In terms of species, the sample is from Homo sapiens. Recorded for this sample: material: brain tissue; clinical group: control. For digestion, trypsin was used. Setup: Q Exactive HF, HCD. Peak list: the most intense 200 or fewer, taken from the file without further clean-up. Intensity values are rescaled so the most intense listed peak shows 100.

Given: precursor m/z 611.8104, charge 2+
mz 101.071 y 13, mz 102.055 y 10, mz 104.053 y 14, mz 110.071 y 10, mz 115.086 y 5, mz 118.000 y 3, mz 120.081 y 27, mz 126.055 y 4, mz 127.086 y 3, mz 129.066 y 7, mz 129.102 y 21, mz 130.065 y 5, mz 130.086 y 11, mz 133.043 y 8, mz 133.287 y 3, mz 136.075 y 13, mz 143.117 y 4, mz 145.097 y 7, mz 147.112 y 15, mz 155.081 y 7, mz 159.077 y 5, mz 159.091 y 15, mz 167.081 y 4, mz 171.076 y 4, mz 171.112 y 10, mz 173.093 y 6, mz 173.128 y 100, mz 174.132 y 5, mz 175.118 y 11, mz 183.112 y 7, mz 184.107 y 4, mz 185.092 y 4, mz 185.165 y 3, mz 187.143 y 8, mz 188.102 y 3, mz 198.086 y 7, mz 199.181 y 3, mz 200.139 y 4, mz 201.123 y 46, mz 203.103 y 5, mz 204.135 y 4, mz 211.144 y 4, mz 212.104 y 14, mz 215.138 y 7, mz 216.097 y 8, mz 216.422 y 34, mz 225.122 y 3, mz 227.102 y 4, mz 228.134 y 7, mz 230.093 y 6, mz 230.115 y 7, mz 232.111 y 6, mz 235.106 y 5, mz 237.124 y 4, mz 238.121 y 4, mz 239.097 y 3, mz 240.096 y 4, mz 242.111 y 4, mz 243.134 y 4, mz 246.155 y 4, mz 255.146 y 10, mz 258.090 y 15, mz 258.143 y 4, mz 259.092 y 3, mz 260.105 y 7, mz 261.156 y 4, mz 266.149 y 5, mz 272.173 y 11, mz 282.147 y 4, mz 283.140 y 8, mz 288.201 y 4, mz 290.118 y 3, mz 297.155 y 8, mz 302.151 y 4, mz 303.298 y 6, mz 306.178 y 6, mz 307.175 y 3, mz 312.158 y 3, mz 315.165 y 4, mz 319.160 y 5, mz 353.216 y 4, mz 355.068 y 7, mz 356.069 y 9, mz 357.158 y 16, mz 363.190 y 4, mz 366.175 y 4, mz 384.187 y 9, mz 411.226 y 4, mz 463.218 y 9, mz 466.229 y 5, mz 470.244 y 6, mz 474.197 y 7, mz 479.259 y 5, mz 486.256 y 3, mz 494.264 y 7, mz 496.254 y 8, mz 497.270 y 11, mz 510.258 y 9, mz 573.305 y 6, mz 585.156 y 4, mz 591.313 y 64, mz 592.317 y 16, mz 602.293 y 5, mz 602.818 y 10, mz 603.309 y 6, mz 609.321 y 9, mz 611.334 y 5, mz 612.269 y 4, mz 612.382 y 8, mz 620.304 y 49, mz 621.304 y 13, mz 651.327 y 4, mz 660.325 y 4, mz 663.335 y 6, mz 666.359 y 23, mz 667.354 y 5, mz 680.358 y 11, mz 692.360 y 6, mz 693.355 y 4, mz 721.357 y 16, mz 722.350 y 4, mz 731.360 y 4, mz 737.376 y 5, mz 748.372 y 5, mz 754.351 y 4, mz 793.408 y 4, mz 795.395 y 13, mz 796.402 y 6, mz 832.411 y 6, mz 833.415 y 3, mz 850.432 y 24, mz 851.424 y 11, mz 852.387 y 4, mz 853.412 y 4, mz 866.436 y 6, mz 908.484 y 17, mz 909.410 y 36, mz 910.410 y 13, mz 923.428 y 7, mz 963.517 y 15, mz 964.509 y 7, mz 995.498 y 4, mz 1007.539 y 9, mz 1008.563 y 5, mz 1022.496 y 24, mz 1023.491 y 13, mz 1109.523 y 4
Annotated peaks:
y1	147.112
y3	363.190
y4	510.258
y5	609.321
y6	680.358
y7	866.436
y8	995.498
y9	1109.523
b2	228.134
y1-H2O	129.102
y1-NH3	130.086
y2-H2O	258.143
y5-H2O	591.313
y6-NH3	663.335
a2	200.139
E immonium	102.055
F immonium	120.081
W immonium	159.091
y5-H2O+i	592.317
Proposed peptides: {"LNEWAVFSEK": 0.99}
Modifications: none | Calculated monoisotopic mass: 1221.6030 Da | From protein: Nesprin-1 (SYNE1, Q8NF91) | Species: Homo sapiens | Neutral mass: 1221.606 Da | Order not shown by the fragments: S8-E9
Probable second peptide in the scan: QSVLEGLSFSR [z=2] - y1 175.118, b2 216.097, b3 315.165, y4 496.254, y6 666.359, y7 795.395, y8 908.484